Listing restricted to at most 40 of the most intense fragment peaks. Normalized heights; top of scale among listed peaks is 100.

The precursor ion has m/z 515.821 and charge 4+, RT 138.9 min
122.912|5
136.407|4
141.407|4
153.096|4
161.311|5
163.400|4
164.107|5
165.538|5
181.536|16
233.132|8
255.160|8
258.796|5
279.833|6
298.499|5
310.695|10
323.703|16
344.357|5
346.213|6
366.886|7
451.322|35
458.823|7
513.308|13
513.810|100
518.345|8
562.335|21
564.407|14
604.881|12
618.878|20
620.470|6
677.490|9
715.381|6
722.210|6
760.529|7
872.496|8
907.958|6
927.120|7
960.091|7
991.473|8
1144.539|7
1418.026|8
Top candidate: (tmtpro)-SK(tmtpro)SDPIM(ox)LLK(tmtpro)
ID confidence: very strong
Chemical formula: C74[13C]21H165N15[15N]6O25S; Explained intensity: 47%; Backbone bonds with an ion: 6 of 9; Protein: Pyruvate dehydrogenase E1 component subunit alpha, somatic form, mitochondrial (Pdha1, P35486); Organism: Mus musculus; Precursor neutral mass: 2059.255 Da
Explained peaks: 513.810 b(4)++, 451.322 y(1), 562.335 b(5)++, 618.878 b(6)++, 564.407 y(2), 677.490 y(3), 760.529 y(4)-CH4SO

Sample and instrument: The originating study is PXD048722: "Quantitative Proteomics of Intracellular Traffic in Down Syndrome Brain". The material is from Mus musculus. Sample conditions: strain: Ts65Dn x B6C3F1 offspring; material: cerebral cortex synaptic fraction; extract: Triton-insoluble synaptic fraction. Digest: trypsin. Data were collected on Orbitrap Fusion.